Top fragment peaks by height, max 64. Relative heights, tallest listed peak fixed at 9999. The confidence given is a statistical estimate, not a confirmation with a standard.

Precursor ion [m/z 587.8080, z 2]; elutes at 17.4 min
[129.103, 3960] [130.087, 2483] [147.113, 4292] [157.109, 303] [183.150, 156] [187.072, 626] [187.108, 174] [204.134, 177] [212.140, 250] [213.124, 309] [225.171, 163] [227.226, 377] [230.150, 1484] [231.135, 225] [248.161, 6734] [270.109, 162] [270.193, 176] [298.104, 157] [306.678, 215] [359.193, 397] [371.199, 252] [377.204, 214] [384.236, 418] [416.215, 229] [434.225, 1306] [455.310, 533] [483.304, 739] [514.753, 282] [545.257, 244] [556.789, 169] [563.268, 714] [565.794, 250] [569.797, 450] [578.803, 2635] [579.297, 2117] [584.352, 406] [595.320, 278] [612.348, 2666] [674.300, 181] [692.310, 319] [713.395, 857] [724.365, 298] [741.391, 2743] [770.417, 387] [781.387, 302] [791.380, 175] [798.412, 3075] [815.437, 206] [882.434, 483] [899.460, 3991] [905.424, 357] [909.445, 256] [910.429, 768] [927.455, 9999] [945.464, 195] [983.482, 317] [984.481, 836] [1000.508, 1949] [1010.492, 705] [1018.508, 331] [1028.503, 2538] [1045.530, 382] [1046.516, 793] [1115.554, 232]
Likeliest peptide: RINVEEGETK (prob. 0.99)
Modifications: none
Monoisotopic mass: 1173.5990 Da
Mass error: +2.1 ppm
Source protein: rRNA 2'-O-methyltransferase fibrillarin (fbl, Q7ZTZ4)
Protein's organism: Danio rerio
Observed mass: 1173.601 Da
Peak labels: 129.10 -> y1-H2O | 130.09 -> y1-NH3 | 147.11 -> y1 | 187.07 -> internal EG | 230.15 -> y2-H2O | 231.14 -> y2-NH3 | 248.16 -> y2 | 270.19 -> b2 | 306.68 -> b5²⁺ | 359.19 -> y3-H2O | 371.20 -> b6²⁺ | 377.20 -> y3 | 384.24 -> b3 | 416.22 -> y4-H2O | 434.23 -> y4 | 455.31 -> a4 | 483.30 -> b4 | 514.75 -> b9²⁺ | 545.26 -> y5-H2O | 563.27 -> y5 | 578.80 -> precursor-H2O²⁺ | 579.30 -> precursor-NH3²⁺ | 584.35 -> a5 | 595.32 -> b5-NH3 | 612.35 -> b5 | 674.30 -> y6-H2O | 692.31 -> y6 | 713.40 -> a6 | 724.37 -> b6-NH3 | 741.39 -> b6 | 770.42 -> a7 | 781.39 -> b7-NH3 | 791.38 -> y7 | 798.41 -> b7 | 899.46 -> a8 | 905.42 -> y8 | 909.45 -> b8-H2O | 910.43 -> b8-NH3 | 927.46 -> b8 | 1000.51 -> a9 | 1010.49 -> b9-H2O | 1018.51 -> y9 | 1028.50 -> b9

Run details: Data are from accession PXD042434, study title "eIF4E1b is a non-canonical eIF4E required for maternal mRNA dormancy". Species: Danio rerio. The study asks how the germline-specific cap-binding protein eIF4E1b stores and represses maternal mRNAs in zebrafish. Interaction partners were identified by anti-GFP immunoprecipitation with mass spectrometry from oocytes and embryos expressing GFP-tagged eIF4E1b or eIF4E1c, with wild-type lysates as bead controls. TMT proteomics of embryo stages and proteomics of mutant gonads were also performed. The proteins were cleaved with trypsin. Fragmentation = HCD.